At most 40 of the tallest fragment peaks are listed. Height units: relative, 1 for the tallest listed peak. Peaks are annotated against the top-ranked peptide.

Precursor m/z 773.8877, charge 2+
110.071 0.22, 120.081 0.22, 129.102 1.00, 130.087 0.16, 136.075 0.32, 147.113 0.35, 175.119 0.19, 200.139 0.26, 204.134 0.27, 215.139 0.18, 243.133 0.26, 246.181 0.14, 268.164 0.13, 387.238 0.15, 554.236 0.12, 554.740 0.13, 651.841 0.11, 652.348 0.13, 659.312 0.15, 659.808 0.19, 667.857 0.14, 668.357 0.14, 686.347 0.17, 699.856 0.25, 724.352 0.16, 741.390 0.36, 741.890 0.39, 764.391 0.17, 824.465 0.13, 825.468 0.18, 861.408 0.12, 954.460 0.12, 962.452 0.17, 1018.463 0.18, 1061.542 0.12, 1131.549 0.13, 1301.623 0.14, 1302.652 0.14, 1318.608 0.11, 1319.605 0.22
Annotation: y1-H2O 129.10; y1-NH3 130.09; y1 147.11; y2 246.18; b6-H2O 668.36; y12^2+ 724.35; y7 861.41; y8 962.45; y11 1319.61
Hits:
- VKDELTGEQWDVK (0.99)
Monoisotopic mass: 1545.7675 Da | Matched intensity: 30% | Bonds covered: 6 of 12 | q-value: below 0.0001 | Neutral mass: 1545.761 Da | Residues whose order the peaks leave open: D3-L5, G7-D11

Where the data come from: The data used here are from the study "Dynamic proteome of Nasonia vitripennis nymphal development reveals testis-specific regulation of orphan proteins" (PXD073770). Organism of origin: Nasonia vitripennis. Enzyme: trypsin. Instrument = Q Exactive HF.